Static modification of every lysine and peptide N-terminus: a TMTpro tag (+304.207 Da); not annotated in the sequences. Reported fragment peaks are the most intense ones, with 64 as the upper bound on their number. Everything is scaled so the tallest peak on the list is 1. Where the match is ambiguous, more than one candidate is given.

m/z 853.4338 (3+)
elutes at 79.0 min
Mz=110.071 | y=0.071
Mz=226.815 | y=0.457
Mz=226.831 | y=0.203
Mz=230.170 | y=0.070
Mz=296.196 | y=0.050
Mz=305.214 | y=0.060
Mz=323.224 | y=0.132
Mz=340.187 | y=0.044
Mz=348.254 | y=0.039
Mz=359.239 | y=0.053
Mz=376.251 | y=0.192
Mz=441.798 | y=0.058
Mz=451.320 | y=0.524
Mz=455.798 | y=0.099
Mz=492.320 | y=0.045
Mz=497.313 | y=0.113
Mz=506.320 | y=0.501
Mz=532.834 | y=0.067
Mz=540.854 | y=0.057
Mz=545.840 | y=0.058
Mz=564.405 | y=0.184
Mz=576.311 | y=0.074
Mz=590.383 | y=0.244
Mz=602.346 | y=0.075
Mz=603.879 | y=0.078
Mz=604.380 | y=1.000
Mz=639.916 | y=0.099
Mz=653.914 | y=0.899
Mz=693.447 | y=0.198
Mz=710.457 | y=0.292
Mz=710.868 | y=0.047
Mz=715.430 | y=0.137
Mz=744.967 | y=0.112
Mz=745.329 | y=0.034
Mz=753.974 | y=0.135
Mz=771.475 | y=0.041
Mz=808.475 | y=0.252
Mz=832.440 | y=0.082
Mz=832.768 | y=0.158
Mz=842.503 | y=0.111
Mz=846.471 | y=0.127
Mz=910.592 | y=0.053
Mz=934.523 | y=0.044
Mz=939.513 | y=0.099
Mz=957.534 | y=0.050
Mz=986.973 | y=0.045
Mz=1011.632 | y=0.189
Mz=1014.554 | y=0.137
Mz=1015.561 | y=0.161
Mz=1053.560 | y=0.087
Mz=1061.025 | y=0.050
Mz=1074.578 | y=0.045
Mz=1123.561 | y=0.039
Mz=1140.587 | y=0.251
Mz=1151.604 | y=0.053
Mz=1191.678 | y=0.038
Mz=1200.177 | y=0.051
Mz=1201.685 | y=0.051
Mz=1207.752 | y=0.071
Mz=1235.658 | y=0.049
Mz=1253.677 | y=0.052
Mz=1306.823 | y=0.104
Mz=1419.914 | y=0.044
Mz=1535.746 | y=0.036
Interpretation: APELMIDGEM(+15.99)HGDAALVEAIR 90%
Chemical formula: C103[13C]7H181N27[15N]2O36S2 | Error: -1.8 ppm | Intensity explained: 17% | Observed mass: 2557.280 Da
Fragment ions: b1 = 376.251; y10 M+1 = 1015.561; b4 = 715.430; y10 = 1014.554; b5 = 846.471; y8 = 842.503; y9-H2O = 939.513; b3 = 602.346; y11 2+ = 576.311; immonium H = 110.071; intact tag = 305.214; y11 = 1151.604; y3 = 359.239; y9 = 957.534; b7 = 1074.578; y7 = 771.475; a1 = 348.254; y15-CH4SO = 1535.746

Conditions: The protease used was trypsin. MS/MS acquired on Orbitrap Fusion Lumos.